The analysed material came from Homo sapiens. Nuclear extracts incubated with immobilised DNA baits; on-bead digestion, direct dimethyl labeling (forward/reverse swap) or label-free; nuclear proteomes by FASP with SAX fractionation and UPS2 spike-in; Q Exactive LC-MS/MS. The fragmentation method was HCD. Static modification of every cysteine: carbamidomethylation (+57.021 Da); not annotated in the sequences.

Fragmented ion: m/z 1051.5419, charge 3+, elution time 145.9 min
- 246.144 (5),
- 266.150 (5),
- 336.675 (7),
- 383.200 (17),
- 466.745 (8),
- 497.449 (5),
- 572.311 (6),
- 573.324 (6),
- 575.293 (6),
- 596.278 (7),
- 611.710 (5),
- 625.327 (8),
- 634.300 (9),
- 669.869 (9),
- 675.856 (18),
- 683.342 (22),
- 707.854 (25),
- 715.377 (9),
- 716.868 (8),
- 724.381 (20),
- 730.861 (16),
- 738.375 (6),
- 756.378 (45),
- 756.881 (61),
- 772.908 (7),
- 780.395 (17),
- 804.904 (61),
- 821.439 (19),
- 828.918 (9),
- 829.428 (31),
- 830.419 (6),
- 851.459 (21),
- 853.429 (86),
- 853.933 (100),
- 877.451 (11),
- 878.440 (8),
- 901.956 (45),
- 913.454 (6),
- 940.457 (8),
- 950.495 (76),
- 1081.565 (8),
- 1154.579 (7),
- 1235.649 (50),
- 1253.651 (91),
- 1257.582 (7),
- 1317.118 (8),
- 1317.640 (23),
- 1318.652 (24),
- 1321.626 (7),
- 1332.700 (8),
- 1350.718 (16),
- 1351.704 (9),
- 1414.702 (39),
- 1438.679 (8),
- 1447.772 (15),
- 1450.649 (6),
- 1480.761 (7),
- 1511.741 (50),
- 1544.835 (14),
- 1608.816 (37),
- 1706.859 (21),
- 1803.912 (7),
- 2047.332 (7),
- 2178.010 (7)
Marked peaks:
ion	m/z
y(2) +VQ	246.144
y(3) +H	383.200
y(7)	829.428
y(11)	1317.640
y(12) +P	1414.702
y(12)^2	707.854
y(13) +P	1511.741
y(13)^2	756.378
y(14) +P	1608.816
y(14)^2	804.904
y(15)^2 +P	853.429
y(16)^2 +P	901.956
y(17)^2 +P	950.495
b(6)	738.375
b(7) +L	851.459
b(9) +VM	1081.565
b(11) +TA	1253.651
b(12) +P	1350.718
b(12)^2	675.856
b(13) +P	1447.772
b(13)^2	724.381
b(14)^2 +P	772.908
b(15)^2 +P	821.439
y(8)-H2O	940.457
b(11)-H2O	1235.649
b(12)-H2O	1332.700
b(13)-H2O^2	715.377
int(APP)	266.150
int(PPPVYE)	683.342
y(13)^2 iso1	756.881
y(15)^2 iso1	853.933
y(11) iso1	1318.652
First choice: TKEELHLVMTAPPPPPPPVYEPVSYHVQ
Estimated confidence: 0.90
Molecular formula: C147H222N34O41S | Bond coverage: 13 of 27